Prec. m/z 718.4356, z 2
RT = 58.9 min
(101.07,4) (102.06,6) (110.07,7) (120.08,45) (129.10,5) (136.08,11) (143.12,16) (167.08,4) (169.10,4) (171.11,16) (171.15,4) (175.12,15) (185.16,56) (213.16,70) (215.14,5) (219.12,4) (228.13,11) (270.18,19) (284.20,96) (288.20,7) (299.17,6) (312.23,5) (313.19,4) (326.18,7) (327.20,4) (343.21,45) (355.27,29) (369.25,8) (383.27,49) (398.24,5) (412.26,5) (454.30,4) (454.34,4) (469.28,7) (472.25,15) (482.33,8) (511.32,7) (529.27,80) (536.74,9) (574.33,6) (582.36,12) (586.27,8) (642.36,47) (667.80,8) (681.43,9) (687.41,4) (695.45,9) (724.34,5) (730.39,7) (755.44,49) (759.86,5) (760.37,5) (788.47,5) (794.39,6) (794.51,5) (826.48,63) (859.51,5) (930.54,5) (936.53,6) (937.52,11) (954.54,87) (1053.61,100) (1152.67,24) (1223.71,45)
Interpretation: LVAVVQALLGEPAR
Estimated confidence: 99%
Also possible: none
Calculated mass: 1434.8558 Da
Error: +0.6 ppm
Intensity explained: 83%
Protein's organism: Cupriavidus necator
Residues whose order the peaks leave open: L1-V2, P12-A13
Peak labels:
ion	m/z
immonium Q	101.07
immonium E	102.06
int(VA-CO)	143.12
int(PA)	169.10
int(VA)	171.11
y(1)+	175.12
a(2)+	185.16
b(2)+	213.16
int(VQ)	228.13
int(VAV)	270.18
b(3)+	284.20
int(VQA)	299.17
int(QAL)	313.19
y(3)-NH3+	326.18
int(VVQ)	327.20
y(3)+	343.21
a(4)+	355.27
int(VAVV)	369.25
b(4)+	383.27
int(AVVQ)	398.24
int(VQAL)	412.26
a(5)+	454.34
y(4)+	472.25
b(5)+	482.33
y(5)+	529.27
y(6)+	642.36
b(7)+	681.43
y(7)+	755.44
b(8)+	794.51
y(8)+	826.48
y(9)-H2O+	936.53
y(9)-NH3+	937.52
y(9)+	954.54
y(10)+	1053.61
y(11)+	1152.67
y(12)+	1223.71

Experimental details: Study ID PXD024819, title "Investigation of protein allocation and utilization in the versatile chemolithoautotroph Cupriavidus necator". The sample derives from Cupriavidus necator H16. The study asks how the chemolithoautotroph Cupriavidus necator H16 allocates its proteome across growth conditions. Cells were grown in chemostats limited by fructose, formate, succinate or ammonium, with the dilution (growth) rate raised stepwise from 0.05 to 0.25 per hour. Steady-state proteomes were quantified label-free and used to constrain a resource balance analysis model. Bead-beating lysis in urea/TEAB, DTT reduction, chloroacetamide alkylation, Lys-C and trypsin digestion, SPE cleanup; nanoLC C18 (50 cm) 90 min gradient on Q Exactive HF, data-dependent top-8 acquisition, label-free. Conditions of this sample: strain: H16 (DSM 428); genome: GCA_000009285.2; material: whole cells; setting: chemostat steady state; medium: minimal medium, ammonium limitation (fructose carbon source); dilution rate: 0.25 per hour. Digestion was done with trypsin. Fragment spectra were generated by HCD and measured on Q Exactive HF.